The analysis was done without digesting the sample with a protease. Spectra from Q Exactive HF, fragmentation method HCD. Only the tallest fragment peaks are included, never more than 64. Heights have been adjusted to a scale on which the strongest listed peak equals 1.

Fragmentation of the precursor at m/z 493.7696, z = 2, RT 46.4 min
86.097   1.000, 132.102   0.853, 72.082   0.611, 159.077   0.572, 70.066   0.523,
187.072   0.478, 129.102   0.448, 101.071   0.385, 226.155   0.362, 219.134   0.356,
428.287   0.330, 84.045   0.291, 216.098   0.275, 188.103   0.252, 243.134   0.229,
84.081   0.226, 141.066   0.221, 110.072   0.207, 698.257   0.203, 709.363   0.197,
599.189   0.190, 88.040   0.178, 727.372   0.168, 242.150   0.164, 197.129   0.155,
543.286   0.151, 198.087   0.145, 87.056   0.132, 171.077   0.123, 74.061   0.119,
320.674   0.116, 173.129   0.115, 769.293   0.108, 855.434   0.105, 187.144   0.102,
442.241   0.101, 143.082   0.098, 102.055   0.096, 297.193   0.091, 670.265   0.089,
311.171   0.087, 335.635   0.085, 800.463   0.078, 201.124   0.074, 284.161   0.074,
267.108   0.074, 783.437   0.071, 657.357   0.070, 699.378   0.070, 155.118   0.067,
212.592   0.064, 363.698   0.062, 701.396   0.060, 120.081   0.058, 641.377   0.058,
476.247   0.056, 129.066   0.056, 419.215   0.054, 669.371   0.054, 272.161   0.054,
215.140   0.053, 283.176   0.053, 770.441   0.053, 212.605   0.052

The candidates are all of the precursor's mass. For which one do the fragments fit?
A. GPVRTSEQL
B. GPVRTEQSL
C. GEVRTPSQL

GEVRTPSQL, choice C. Matched b and y fragment ions: 3 for A, 4 for B and 9 for C.

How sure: 99%
Peaks accounted for: 70.066 (imm P) | 72.082 (imm V) | 74.061 (imm T) | 84.045 (imm E-H2O) | 86.097 (imm L/I) | 101.071 (imm Q) | 102.055 (imm E) | 132.102 (y1) | 159.077 (a2) | 187.072 (b2) | 188.103 (int(SQ-CO)) | 198.087 (int(SQ-H2O)) | 216.098 (int(SQ)) | 242.150 (y2-H2O) | 243.134 (y2-NH3) | 320.674 (b6^2) | 419.215 (b8-H2O^2) | 442.241 (b4) | 543.286 (b5) | 699.378 (a7) | 701.396 (y6) | 709.363 (b7-H2O) | 727.372 (b7) | 783.437 (y7-NH3) | 800.463 (y7) | 855.434 (b8)